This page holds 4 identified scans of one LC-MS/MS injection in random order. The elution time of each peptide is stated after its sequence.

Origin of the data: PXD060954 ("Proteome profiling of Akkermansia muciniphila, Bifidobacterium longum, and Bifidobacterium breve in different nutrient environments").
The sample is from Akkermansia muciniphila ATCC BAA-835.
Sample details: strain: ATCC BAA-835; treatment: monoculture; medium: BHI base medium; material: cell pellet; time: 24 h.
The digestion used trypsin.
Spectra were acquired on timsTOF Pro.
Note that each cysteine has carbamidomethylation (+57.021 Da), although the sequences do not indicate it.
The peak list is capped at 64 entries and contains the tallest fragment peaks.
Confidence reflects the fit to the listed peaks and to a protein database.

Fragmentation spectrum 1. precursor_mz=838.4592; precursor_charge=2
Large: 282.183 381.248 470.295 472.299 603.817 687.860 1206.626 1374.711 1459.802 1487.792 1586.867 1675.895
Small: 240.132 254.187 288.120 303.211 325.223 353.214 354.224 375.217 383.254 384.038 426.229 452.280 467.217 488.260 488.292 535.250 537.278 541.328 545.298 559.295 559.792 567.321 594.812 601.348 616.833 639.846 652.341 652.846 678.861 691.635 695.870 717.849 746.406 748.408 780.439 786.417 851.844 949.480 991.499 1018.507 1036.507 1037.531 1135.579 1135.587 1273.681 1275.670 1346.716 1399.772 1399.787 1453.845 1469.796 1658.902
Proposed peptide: ARPYLFSNSVAPAIVA (confidence 0.99)
Peak labels: 470.30 = y5 | 541.33 = y6 | 488.26 = b4 | 601.35 = b5 | 748.41 = b6 | 949.48 = b8 | 1036.51 = b9 | 1135.59 = b10 | 1206.63 = b11 | 603.82 = b11^2 | 652.34 = b12^2 | 1374.71 = b13 | 687.86 = b13^2 | 1487.79 = b14 | 1586.87 = b15 | 1018.51 = b9-H2O | 559.30 = b10-H2O^2 | 559.79 = b10-NH3^2 | 594.81 = b11-H2O^2 | 678.86 = b13-H2O^2 | 1469.80 = b14-H2O | 1346.72 = a13 | 1459.80 = a14 | 240.13 = internal APA | 282.18 = internal PAI | 353.21 = internal APAI | 381.25 = internal PAIV | 652.85 = b12^2 isotope
RT: 21.6 min

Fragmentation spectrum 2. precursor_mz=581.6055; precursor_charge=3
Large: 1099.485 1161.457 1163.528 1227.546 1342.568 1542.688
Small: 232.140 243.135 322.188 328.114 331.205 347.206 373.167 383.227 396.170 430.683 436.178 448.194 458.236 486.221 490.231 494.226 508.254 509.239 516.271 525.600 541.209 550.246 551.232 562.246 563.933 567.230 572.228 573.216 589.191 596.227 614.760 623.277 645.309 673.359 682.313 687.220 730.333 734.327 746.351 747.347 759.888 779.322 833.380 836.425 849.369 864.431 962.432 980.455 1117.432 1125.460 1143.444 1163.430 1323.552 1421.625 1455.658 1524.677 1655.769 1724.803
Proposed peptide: SLSLDGAHESTHDAFR (confidence 0.99)
Peak labels: 322.19 = y2 | 508.25 = y4 | 645.31 = y5 | 746.35 = y6 | 833.38 = y7 | 962.43 = y8 | 1099.49 = y9 | 550.25 = y9^2 | 1227.55 = y11 | 1342.57 = y12 | 1455.66 = y13 | 1542.69 = y14 | 1655.77 = y15 | 516.27 = b5 | 1421.63 = b14 | 490.23 = y4-H2O | 1524.68 = y14-H2O | 383.23 = b4-H2O
RT: 12.1 min

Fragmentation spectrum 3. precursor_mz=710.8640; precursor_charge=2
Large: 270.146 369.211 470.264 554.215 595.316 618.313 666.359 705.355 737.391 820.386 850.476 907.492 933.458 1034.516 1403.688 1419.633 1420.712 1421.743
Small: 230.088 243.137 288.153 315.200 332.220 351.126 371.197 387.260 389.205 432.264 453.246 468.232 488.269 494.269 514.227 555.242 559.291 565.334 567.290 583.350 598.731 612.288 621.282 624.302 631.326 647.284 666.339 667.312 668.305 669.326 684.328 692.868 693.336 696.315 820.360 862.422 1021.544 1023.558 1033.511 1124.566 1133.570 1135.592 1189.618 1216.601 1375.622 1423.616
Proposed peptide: VDANNGLAATYGVR (confidence 0.99)
Peak labels: 494.27 = y4 | 595.32 = y5 | 666.36 = y6 | 737.39 = y7 | 850.48 = y8 | 907.49 = y9 | 1021.54 = y10 | 1135.59 = y11 | 514.23 = b5 | 684.33 = b7 | 559.29 = y11-H2O^2 | 1189.62 = y12-NH3 | 554.22 = b6-NH3 | 667.31 = b7-NH3 | 1420.71 = precursor
RT: 15.1 min

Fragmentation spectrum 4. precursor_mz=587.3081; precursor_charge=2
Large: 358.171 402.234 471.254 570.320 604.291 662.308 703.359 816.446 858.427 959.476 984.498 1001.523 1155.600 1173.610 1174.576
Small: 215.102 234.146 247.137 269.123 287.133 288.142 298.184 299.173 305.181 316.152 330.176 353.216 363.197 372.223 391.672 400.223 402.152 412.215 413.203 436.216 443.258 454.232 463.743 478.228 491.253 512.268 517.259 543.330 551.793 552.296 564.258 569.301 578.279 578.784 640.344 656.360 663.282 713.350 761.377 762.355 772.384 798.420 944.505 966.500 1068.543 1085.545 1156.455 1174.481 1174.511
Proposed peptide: ATGQIVSDPASK (confidence 0.99)
Peak labels: 234.15 = y2 | 305.18 = y3 | 402.23 = y4 | 517.26 = y5 | 604.29 = y6 | 703.36 = y7 | 816.45 = y8 | 944.51 = y9 | 1001.52 = y10 | 551.79 = y11^2 | 358.17 = b4 | 471.25 = b5 | 570.32 = b6 | 772.38 = b8 | 463.74 = y9-H2O^2 | 984.50 = y10-NH3 | 1085.55 = y11-NH3 | 454.23 = b5-NH3 | 330.18 = a4 | 443.26 = a5 | 1173.61 = precursor | 269.12 = internal TGQ-H2O | 287.13 = internal TGQ | 299.17 = internal GQI
RT: 9.6 min